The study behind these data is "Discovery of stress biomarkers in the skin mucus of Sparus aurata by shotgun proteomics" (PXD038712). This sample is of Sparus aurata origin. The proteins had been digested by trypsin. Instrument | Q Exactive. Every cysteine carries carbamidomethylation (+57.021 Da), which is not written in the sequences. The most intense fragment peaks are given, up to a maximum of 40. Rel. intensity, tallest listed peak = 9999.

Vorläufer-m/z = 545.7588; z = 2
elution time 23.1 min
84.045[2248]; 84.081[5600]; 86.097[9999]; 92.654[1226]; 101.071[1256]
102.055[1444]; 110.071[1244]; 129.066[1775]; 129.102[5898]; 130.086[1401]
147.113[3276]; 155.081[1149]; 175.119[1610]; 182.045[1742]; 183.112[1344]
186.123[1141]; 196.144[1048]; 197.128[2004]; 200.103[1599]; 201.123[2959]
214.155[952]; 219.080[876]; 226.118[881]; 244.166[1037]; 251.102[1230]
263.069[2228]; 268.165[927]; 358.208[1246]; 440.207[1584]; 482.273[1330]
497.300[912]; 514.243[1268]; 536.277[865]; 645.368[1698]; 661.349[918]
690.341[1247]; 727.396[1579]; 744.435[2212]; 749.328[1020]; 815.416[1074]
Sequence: DM[+15.9949]TPVSEAPK
Confidence: 90%
Modifications: oxidation on M2; Calculated mass: 1089.5012 Da; Precursor error: +1.7 ppm; Intensity explained: 35%; Cleavages seen: 4 of 9; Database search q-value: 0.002; Protein match: Coronin (CORO7, A0A671Y994); Species: Sparus aurata; Observed mass: 1089.503 Da
Annotation:
84.045	imm. E-H2O
84.081	imm. K-NH3
102.055	imm. E
129.102	y1-H2O
130.086	y1-NH3
147.113	y1
244.166	y2
263.069	b2
514.243	y5-NH3
727.396	y7